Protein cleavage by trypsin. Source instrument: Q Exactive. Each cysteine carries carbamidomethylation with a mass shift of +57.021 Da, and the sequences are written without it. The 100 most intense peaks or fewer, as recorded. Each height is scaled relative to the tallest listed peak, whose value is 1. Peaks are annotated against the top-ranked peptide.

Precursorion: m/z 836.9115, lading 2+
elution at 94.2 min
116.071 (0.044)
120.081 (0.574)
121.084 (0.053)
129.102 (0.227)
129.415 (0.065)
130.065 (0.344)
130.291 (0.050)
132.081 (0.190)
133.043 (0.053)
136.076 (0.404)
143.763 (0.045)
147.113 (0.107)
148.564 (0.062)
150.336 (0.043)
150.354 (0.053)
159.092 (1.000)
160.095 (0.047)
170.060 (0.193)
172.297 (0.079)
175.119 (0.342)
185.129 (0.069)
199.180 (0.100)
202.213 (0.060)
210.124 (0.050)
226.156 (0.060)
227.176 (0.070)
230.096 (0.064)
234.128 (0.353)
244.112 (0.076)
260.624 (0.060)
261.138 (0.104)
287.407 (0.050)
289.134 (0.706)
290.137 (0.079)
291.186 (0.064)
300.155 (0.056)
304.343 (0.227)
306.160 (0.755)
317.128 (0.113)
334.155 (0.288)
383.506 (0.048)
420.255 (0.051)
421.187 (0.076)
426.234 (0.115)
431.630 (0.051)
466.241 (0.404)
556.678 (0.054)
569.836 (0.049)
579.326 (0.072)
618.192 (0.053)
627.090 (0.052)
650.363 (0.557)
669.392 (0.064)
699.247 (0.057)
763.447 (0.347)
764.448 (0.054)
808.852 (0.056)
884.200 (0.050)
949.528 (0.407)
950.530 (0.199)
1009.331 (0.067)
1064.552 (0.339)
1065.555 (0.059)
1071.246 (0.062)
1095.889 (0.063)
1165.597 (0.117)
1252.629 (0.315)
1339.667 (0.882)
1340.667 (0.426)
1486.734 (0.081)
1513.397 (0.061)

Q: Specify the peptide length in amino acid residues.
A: Residue count: 13.

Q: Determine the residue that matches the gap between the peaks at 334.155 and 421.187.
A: They sit 87.032 apart, and that matches serine (S) (residue mass 87.032).

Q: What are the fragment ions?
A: 175.119 = y1 +R, 466.241 = y3 +YQ, 579.326 = y4 +I, 650.363 = y5 +A, 763.447 = y6 +I, 949.528 = y7 +W, 1064.552 = y8 +D, 1165.597 = y9 +T, 1252.629 = y10 +S, 1339.667 = y11 +S, 1486.734 = y12 +F, 334.155 = b2 +WF, 421.187 = b3 +S, 306.160 = a2, 185.129 = internal-IA, 120.081 = immonium F, 136.076 = immonium Y, 159.092 = immonium W, 121.084 = immonium F isotope, 160.095 = immonium W isotope, 764.448 = y6 isotope, 950.530 = y7 isotope, 1065.555 = y8 isotope, 1340.667 = y11 isotope

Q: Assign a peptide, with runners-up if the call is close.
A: WFSSTDWIAIYQR
Reliability: 99%

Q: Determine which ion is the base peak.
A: m/z 159.092 corresponds to immonium W, i.e. the immonium ion of tryptophan.